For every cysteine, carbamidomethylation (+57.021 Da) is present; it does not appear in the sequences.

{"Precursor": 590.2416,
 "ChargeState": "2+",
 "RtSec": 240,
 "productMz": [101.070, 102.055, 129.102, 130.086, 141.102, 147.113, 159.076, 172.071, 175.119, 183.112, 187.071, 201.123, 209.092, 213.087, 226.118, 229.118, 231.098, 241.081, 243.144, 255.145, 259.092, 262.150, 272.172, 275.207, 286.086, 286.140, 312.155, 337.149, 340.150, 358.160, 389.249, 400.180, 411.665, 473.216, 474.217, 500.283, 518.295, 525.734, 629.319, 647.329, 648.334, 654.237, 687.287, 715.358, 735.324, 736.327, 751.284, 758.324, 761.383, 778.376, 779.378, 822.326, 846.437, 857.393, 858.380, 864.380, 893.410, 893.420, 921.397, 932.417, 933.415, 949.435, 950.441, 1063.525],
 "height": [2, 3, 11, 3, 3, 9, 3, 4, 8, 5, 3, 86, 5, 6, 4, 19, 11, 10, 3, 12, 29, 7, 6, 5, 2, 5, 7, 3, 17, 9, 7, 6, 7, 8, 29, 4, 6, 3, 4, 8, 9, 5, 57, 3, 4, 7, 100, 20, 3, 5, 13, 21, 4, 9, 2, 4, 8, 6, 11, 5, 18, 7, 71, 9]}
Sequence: EEVAPCM[Oxidation]GDR
Posterior probability: 0.99
Other possibilities: none
PTMs: oxidation on M7; Formula: C45H74N14O19S2; Explained intensity: 41%; Bond coverage: 5 of 9; Residues the ladder does not order: C6-D9
Matched peaks:
102.055,a_1
175.119,y_1
231.098,a_2
241.081,b_2-H2O
259.092,b_2
340.150,b_3-H2O
358.160,b_3
411.665,y_7^2
654.237,y_5
687.287,y_6-CH4SO
751.284,y_6
758.324,y_7-CH4SO
822.326,y_7
857.393,y_8-CH4SO
921.397,y_8

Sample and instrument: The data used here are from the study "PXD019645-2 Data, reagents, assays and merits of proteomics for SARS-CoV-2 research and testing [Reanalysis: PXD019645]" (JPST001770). Digested with trypsin. Spectra from Orbitrap Fusion Lumos.